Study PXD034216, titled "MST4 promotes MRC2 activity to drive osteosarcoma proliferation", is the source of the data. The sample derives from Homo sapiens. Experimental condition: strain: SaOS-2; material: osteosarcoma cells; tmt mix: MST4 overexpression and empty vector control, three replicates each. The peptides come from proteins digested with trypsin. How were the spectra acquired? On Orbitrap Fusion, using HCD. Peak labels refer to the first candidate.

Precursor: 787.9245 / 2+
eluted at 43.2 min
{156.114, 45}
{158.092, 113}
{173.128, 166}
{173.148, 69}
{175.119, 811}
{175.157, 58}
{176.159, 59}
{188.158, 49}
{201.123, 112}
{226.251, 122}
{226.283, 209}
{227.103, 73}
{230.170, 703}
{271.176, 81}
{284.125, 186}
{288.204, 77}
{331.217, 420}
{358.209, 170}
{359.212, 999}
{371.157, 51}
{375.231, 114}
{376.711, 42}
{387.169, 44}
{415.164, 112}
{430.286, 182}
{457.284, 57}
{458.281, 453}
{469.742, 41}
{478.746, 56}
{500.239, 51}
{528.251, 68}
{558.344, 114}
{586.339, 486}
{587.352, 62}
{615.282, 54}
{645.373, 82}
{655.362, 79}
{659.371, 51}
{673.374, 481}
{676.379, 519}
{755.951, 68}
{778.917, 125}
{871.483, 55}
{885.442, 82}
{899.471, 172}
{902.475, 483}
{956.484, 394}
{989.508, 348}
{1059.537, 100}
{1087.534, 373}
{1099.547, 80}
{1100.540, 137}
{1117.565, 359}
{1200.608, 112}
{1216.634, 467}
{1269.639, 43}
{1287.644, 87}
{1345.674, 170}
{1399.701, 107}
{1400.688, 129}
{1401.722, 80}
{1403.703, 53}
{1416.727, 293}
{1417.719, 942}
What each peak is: 175.119 -> y1 +R; 288.204 -> y2 +L; 375.231 -> y3 +S; 676.379 -> y6 +GMI; 902.475 -> y8 +PE; 989.508 -> y9 +S; 1117.565 -> y10 +Q; 1216.634 -> y11 +V; 359.212 -> b1 +[TMT6plex]-E; 458.281 -> b2 +V; 586.339 -> b3 +Q; 673.374 -> b4 +S; 899.471 -> b6 +PE; 956.484 -> b7 +G; 1087.534 -> b8 +M; 1200.608 -> b9 +I; 1287.644 -> b10 +S; 158.092 -> y1-NH3; 271.176 -> y2-NH3; 358.209 -> y3-NH3; 885.442 -> y8-NH3; 1099.547 -> y10-H2O; 1100.540 -> y10-NH3; 655.362 -> b4-H2O; 1269.639 -> b10-H2O; 331.217 -> a1; 430.286 -> a2; 558.344 -> a3; 645.373 -> a4; 1059.537 -> a8; 778.917 -> prec-H2O^2+; 173.128 -> internal IS-CO; 201.123 -> internal IS; 227.103 -> internal PE; 284.125 -> internal PEG; 371.157 -> internal SPEG; 415.164 -> internal PEGM; 528.251 -> internal PEGMI; 615.282 -> internal PEGMIS; 230.170 -> intact tag
Leading candidate: [TMT6plex]-EVQSPEGMISLR (0.99)
PTMs: a TMT 6/10/11-plex tag on the N-terminus | Chemical formula: C64[13C]4H116N17[15N]O22S | Theoretical neutral mass: 1573.8337 Da | Mass error: +0.5 ppm | Explained intensity: 78% | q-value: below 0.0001 | Species: Homo sapiens | Stretches of unproven order: P5-E6